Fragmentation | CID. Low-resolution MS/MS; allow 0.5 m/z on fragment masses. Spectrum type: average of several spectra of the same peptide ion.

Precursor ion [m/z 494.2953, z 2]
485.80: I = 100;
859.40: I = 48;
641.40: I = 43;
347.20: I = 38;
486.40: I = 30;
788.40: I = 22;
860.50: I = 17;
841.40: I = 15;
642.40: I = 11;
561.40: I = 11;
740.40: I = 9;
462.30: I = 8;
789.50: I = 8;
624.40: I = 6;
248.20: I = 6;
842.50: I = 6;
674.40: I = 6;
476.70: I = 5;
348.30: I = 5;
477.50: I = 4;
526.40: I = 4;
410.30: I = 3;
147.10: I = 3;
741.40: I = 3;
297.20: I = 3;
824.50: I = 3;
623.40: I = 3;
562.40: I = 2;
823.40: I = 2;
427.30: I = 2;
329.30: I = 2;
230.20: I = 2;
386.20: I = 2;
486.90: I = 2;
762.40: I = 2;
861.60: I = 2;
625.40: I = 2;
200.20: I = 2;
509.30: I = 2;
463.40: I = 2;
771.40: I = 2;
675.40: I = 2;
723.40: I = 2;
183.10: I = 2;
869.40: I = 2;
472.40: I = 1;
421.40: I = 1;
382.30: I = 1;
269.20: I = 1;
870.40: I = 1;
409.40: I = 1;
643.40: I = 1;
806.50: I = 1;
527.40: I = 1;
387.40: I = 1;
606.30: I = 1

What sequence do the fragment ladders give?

The neutral mass calculated from the precursor m/z 494.2953 and charge 2+ is 986.576 Da.

Starting from water plus a proton (19.018), the y series reads from the C-terminus:
y1 147.10: +128.08 = K/Q
y2 248.20: +101.10 = T
y3 347.20: +99.00 = V
y4 462.30: +115.10 = D
y5 561.40: +99.10 = V
y6 674.40: +113.00 = L/I
y7 788.40: +114.00 = N
y8 859.40: +71.00 = A
Last y ion to MH+: 128.18 = K/Q

The b series is read from the N-terminus and starts from a proton (1.007):
b? 427.30: +426.29 = an unassigned stretch
b? 526.40: +99.10 = V
b? 641.40: +115.00 = D
b? 740.40: +99.00 = V
b? 841.40: +101.00 = T
Mass difference, last b ion to MH+ minus H2O: 128.17 = K/Q

The match is the peptide KANLVDVTK. Its calculated mass is 986.576 Da. These steps cannot tell L from I or K from Q.

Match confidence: almost certain
Annotation:
859.40: y8
641.40: b6
347.20: y3
788.40: y7
860.50: y8+i
841.40: b8
642.40: b6+i
561.40: y5
740.40: b7
462.30: y4
789.50: y7+i
624.40: b6-17
248.20: y2
674.40: y6
526.40: b5
410.30: b4-17
147.10: y1
741.40: b7+i
297.20: b3-17
824.50: b8-17
623.40: b6-18
562.40: y5+i
823.40: b8-18
427.30: b4
230.20: y2-18
625.40: b6-17+i
463.40: y4+i
675.40: y6+i
527.40: b5+i